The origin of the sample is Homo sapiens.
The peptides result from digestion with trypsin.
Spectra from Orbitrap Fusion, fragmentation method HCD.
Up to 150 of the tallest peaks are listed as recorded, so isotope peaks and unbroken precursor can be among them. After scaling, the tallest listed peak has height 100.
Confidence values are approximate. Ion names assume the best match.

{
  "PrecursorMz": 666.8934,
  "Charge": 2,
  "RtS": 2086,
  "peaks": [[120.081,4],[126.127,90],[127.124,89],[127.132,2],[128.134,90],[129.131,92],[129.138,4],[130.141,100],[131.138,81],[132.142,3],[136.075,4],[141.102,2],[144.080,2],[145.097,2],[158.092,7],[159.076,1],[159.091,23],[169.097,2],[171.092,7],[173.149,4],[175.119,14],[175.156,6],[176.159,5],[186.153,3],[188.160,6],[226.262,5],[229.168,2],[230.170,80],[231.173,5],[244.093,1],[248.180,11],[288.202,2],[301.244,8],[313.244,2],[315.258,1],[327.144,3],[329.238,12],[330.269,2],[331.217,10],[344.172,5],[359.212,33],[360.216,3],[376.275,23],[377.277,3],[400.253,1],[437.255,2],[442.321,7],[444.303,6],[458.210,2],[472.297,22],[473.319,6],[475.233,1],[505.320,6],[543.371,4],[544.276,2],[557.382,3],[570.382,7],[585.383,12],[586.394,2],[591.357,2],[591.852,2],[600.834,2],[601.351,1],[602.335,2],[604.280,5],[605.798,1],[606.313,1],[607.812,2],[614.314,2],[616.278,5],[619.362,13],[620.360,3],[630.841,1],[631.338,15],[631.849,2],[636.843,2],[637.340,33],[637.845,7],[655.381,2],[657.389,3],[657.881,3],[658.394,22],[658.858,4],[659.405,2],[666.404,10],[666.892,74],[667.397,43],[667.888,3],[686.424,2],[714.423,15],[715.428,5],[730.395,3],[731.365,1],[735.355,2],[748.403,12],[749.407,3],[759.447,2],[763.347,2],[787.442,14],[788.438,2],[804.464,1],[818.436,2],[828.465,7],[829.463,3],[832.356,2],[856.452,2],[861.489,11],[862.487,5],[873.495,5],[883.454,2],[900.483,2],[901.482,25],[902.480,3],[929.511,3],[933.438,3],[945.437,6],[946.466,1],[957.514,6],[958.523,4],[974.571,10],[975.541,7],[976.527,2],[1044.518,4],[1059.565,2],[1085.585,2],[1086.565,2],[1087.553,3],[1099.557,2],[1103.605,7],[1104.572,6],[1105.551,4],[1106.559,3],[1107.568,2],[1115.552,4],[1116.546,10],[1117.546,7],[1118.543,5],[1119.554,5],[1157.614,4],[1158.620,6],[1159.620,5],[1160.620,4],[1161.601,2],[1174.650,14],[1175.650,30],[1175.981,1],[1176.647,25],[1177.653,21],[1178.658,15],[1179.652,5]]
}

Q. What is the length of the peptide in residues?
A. Length: 7 residues.

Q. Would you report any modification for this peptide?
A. Yes, this peptide has a TMT 6/10/11-plex tag on the N-terminus and a TMT 6/10/11-plex tag on K7.

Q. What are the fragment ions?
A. 376.275 y(1), 505.320 y(2), 619.362 y(3), 748.403 y(4), 861.489 y(5), 974.571 y(6), 359.212 b(1), 472.297 b(2), 585.383 b(3), 714.423 b(4), 828.465 b(5), 957.514 b(6), 601.351 y(3)-H2O, 602.335 y(3)-NH3, 730.395 y(4)-H2O, 331.217 a(1), 444.303 a(2), 557.382 a(3), 686.424 a(4), 929.511 a(6), 657.881 p-H2O++, 666.892 p++, 230.170 cleaved tag, 126.127 reporter ion, 127.124 reporter ion, 127.132 reporter ion, 128.134 reporter ion, 129.131 reporter ion, 129.138 reporter ion, 130.141 reporter ion, 131.138 reporter ion, 132.142 reporter ion isotope, 231.173 cleaved tag isotope, 360.216 b(1) isotope, 377.277 y(1) isotope, 620.360 y(3) isotope, 667.397 p++ isotope, 715.428 b(4) isotope, 749.407 y(4) isotope, 829.463 b(5) isotope, 862.487 y(5) isotope, 958.523 b(6) isotope

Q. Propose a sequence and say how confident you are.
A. [TMT6plex]-ELLENEK[TMT6plex]
Est. probability: 0.98

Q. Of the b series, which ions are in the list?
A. b1, b2, b3, b4, b5 and b6.